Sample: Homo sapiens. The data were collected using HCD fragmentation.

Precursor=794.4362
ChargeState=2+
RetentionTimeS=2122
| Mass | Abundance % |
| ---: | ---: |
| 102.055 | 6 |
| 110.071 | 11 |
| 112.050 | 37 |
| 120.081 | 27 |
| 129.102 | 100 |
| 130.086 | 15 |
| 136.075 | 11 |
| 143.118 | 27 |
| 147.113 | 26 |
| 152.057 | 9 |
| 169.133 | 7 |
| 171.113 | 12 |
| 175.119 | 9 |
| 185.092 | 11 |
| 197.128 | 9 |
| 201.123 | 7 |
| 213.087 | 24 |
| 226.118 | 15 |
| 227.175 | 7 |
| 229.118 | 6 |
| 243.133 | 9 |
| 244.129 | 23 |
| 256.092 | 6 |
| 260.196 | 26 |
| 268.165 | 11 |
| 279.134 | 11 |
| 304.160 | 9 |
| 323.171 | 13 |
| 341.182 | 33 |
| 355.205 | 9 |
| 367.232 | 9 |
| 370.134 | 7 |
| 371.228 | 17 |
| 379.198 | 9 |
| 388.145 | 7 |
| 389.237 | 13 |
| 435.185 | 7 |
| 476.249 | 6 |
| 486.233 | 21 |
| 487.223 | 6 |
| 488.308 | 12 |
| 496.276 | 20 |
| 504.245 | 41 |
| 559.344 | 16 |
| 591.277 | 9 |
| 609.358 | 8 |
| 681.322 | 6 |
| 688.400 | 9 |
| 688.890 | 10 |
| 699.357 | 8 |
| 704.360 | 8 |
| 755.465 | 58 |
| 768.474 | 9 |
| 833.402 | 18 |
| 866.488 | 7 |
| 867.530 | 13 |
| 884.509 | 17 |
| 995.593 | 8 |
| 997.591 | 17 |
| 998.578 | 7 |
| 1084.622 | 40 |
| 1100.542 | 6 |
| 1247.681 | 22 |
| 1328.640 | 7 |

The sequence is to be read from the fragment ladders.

At charge 2+, a precursor m/z of 794.4362 gives a neutral mass of 1586.858 Da.

The y ladder begins at 19.018 (water plus a proton) and is read from the C-terminus:
y1 147.113: +128.095 = K
y2 260.196: +113.083 = L/I
y3 389.237: +129.041 = E
y4 488.308: +99.071 = V
y5 559.344: +71.036 = A
y7 755.465: +196.121 = possibly P + V (order not shown)
y8 884.509: +129.044 = E
y9 997.591: +113.082 = L/I
y10 1084.622: +87.031 = S
y11 1247.681: +163.059 = Y
The gap from the last y ion to the whole peptide (MH+) is 340.18, which corresponds to a gap of unknown composition

The b-ion series, read from the N-terminus, with a start of 1.007 (one proton):
b2 213.087: +212.080 = possibly D + P (order not shown)
b3 341.182: +128.095 = K
b4 504.245: +163.063 = Y
b5 591.277: +87.032 = S
b6 704.360: +113.083 = L/I
b7 833.402: +129.042 = E

What the steps support is [212.080 Da]KYSLE[196.121 Da]AVELK; they leave the rest open. Each L may be isoleucine.

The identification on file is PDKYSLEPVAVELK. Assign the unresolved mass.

Gap 212.080 -> PD (212.080)
Gap 196.121 -> PV (196.121)
Calculated mass 1586.856 Da; observed 1586.858 Da.

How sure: 99%
Peak assignments: y1-H2O (129.102), y7 (755.465), b4 (504.245), y10 (1084.622), b3 (341.182), internal VA-CO (143.118), y1 (147.113), y2 (260.196), b2 (213.087), internal DK (244.129), y11 (1247.681), b4-H2O (486.233), internal PVAVE (496.276), b7 (833.402), y3-H2O (371.228), y9 (997.591), y8 (884.509), y5 (559.344), y1-NH3 (130.086), y3 (389.237), b3-H2O (323.171), y4 (488.308), internal VA (171.113), internal PVA (268.165), imm(Y) (136.075), a2 (185.092), y12++ (688.400), internal KYS (379.198), internal LE (243.133), internal PV (197.128), internal PVAV (367.232), b5 (591.277), b6 (704.360), internal PVAVEL (609.358), internal SL (201.123), internal PV-CO (169.133), b4-NH3 (487.223), internal VE (229.118), a4 (476.249), imm(E) (102.055)